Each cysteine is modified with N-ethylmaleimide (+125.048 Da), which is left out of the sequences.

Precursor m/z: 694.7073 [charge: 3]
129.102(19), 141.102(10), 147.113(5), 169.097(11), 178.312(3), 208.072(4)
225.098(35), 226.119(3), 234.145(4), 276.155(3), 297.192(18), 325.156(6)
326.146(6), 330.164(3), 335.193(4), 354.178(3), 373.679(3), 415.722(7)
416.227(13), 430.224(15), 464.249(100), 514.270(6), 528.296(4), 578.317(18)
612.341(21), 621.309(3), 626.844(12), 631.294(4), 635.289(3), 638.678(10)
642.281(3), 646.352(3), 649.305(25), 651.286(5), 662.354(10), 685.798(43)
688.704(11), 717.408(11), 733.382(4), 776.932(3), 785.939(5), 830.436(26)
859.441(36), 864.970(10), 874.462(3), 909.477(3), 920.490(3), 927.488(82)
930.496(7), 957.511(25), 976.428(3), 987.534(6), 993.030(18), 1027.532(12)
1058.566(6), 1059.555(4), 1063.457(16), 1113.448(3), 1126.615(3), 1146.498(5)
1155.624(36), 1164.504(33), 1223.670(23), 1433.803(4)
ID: PAGQGTHPLPAKPPAQAQTSK 99%
Elemental formula: C91H148N28O28
Precursor mass error: -0.8 ppm
Share of listed intensity explained: 75%
Backbone bonds with an ion: 16 of 20
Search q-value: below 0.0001
Protein match: BY PROTMAP: gi|472584191|gb|EMS21797.1| RNA-binding protein [Rhodosporidium toruloides NP11] (FGENESH: predicted gene_10.115, A0A0K3CL48)
Organism: Rhodotorula toruloides
Precursor neutral mass: 2081.100 Da
Cleavage: one end was not made by the enzyme
Residues whose order the peaks leave open: G5-T6, A15-Q18
Fragment assignments:
| m/z | ion |
|---|---|
| 147.113 | y1 |
| 234.145 | y2 |
| 335.193 | y3 |
| 733.382 | y7 |
| 830.436 | y8 |
| 415.722 | y8^2+ |
| 927.488 | y9 |
| 464.249 | y9^2+ |
| 528.296 | y10^2+ |
| 1126.615 | y11 |
| 1223.670 | y12 |
| 612.341 | y12^2+ |
| 1433.803 | y14 |
| 717.408 | y14^2+ |
| 785.939 | y15^2+ |
| 864.970 | y17^2+ |
| 957.511 | y19^2+ |
| 638.678 | y19^3+ |
| 993.030 | y20^2+ |
| 662.354 | y20^3+ |
| 169.097 | b2 |
| 226.119 | b3 |
| 354.178 | b4 |
| 649.305 | b7 |
| 325.156 | b7^2+ |
| 373.679 | b8^2+ |
| 859.441 | b9 |
| 430.224 | b9^2+ |
| 1027.532 | b11 |
| 514.270 | b11^2+ |
| 1155.624 | b12 |
| 578.317 | b12^2+ |
| 626.844 | b13^2+ |
| 874.462 | b18^2+ |
| 129.102 | y1-H2O |
| 909.477 | y9-H2O |
| 776.932 | y15-H2O^2+ |
| 920.490 | y18-NH3^2+ |
| 631.294 | b7-H2O |
| 141.102 | a2 |
| 621.309 | a7 |
| 688.704 | precursor-H2O^3+ |
| 297.192 | int. PAK |

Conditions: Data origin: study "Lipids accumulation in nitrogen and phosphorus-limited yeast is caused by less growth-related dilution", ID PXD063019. Organisms in this study: Yarrowia lipolytica and Rhodotorula toruloides. Sample conditions: strain: IFO0880; material: cells; method: label-free data-dependent acquisition, Orbitrap Fusion Lumos. Enzymatic digestion was performed using trypsin. The fragments were produced by HCD.